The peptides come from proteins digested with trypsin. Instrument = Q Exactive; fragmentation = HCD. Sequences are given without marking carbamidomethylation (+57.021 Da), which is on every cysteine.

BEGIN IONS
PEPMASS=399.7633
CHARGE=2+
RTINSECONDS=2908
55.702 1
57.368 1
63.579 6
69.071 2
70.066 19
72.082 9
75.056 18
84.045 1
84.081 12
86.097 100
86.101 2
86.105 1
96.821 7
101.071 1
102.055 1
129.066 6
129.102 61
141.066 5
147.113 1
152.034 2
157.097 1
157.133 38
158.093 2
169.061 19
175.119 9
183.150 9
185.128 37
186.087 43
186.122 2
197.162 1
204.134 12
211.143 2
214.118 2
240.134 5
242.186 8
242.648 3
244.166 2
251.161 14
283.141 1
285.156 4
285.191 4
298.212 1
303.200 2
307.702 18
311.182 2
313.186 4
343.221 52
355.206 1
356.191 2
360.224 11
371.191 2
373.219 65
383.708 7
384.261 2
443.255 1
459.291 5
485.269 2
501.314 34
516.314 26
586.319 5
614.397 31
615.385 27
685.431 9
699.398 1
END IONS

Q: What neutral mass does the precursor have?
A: 797.512 Da, the result of (m/z minus 1.00728) times 2.

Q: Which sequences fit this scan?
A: IAIKPTR, high

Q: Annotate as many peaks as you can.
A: 70.07 [imm(P)], 84.08 [imm(K-NH3)], 86.10 [imm(L/I)], 157.13 [a2+], 158.09 [y1-NH3+], 175.12 [y1+], 185.13 [b2+], 242.19 [internal IK], 242.65 [y4-NH3++], 251.16 [y4++], 298.21 [b3+], 307.70 [y5++], 343.22 [y6++], 355.21 [y3-H2O+], 356.19 [y3-NH3+], 373.22 [y3+], 501.31 [y4+], 614.40 [y5+], 685.43 [y6+]

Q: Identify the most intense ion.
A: Identity of m/z 86.097: imm(L/I) - the immonium ion of leucine or isoleucine.

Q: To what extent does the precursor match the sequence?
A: The calculated m/z equals 399.7634; accordingly, the error equals -0.3 ppm.

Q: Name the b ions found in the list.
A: b2 and b3.